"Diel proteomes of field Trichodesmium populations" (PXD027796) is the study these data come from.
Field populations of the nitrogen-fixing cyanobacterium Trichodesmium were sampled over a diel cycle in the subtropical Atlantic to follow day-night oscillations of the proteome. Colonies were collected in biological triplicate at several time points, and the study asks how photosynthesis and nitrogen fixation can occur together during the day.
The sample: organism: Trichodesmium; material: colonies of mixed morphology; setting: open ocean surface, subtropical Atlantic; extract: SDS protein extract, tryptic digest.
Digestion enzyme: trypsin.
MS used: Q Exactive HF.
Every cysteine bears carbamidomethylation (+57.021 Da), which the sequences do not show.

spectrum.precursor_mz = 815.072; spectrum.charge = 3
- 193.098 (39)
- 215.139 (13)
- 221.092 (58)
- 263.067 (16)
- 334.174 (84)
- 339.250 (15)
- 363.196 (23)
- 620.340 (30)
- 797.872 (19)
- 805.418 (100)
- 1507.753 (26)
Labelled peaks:
* 363.196 = y3
* 620.340 = y6
* 805.418 = y8
* 221.092 = b2
* 334.174 = b3
* 193.098 = a2
* 215.139 = int. IT
* 263.067 = int. M[Oxidation]D
Possible peptides:
* GYLITSSELADLM[Oxidation]DINASAVTSR - 60%
Observed mass: 2442.194 Da